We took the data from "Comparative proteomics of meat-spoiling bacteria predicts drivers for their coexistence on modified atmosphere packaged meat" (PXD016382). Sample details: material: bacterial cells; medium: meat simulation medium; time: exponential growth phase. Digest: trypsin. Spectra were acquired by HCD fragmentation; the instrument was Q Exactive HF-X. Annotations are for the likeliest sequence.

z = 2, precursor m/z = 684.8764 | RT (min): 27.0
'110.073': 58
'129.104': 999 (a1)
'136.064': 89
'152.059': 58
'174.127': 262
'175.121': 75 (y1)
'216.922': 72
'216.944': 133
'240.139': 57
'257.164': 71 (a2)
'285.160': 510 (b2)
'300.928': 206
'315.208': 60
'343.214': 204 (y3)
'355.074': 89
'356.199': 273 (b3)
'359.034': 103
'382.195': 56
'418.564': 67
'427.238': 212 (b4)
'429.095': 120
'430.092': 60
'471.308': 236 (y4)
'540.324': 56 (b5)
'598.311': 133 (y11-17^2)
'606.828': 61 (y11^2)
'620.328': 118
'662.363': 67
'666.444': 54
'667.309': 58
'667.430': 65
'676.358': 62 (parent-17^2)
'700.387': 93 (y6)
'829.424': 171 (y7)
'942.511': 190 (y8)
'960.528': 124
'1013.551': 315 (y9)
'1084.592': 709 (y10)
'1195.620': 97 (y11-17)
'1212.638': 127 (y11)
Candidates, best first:
1) [+57.0215]-VQAALENDKPAR | very likely
Calculated monoisotopic mass: 1367.7157 Da | Explained intensity: 70% | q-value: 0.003 | Source protein: Ribosome-binding ATPase YchF (engD, A0A1D2KFK5) | Protein positions: 168-179